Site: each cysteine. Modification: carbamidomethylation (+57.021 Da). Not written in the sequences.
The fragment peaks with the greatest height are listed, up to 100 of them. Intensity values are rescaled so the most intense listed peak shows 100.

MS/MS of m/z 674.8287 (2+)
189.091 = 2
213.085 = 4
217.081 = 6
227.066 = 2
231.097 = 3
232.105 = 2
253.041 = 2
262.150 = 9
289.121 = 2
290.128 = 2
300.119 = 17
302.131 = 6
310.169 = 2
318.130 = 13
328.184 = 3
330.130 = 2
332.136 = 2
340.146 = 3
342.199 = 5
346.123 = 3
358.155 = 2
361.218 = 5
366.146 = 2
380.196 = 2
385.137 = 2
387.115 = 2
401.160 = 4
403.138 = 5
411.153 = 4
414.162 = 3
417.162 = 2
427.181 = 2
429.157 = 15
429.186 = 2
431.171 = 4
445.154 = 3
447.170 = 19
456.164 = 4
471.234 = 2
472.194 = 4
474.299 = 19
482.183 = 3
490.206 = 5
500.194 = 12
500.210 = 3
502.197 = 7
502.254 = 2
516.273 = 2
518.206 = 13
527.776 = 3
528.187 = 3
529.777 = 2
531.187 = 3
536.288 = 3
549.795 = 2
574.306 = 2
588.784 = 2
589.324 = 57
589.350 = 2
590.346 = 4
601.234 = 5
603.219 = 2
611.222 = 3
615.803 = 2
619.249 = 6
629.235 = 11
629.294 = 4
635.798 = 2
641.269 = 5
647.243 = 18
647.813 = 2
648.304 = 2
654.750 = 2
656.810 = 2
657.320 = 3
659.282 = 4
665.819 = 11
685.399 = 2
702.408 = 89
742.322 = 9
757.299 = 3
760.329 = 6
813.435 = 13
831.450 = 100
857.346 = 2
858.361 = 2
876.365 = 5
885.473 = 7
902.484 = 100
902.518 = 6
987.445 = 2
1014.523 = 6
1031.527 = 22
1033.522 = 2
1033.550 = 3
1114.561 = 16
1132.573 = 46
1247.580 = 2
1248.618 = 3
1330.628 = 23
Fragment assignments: 262.15 [y2+ +SR], 361.22 [y3+ +V], 474.30 [y4+ +L], 589.32 [y5+ +D], 702.41 [y6+ +L], 831.45 [y7+ +E], 902.48 [y8+ +A], 1031.53 [y9+ +E], 516.27 [y9++], 1132.57 [y10+ +T], 1247.58 [y11+ +D], 217.08 [b2+ +TD], 318.13 [b3+ +T], 447.17 [b4+ +E], 518.21 [b5+ +A], 647.24 [b6+ +E], 760.33 [b7+ +L], 813.44 [y7-H2O+], 885.47 [y8-NH3+], 1114.56 [y10-H2O+], 300.12 [b3-H2O+], 429.16 [b4-H2O+], 500.19 [b5-H2O+], 629.24 [b6-H2O+], 742.32 [b7-H2O+], 857.35 [b8-H2O+], 290.13 [a3+], 490.21 [a5+], 619.25 [a6+], 665.82 [p-H2O++], 213.09 [internal-TE-H2O], 231.10 [internal-TE], 302.13 [internal-TEA], 328.18 [internal-DLV], 340.15 [internal-ELD-H2O], 342.20 [internal-LDL], 346.12 [internal-DTE], 358.16 [internal-ELD], 431.17 [internal-TEAE]
Matches:
1. TDTEAELDLVSR (99%)
Cleavages seen: 10 of 11
Source protein: C-1-tetrahydrofolate synthase, cytoplasmic (MTHFD1, A4FUD0)
Protein positions: 761-772
Organism: Bos taurus
Residues the ladder does not order: S11-R12

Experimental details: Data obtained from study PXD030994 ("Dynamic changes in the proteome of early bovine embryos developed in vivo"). This one is from Bos taurus. Sample details: strain: Holstein (donor dams); material: pooled embryos; setting: developed in vivo; time: blastocyst. Proteolytic enzyme: trypsin. Spectra from timsTOF Pro.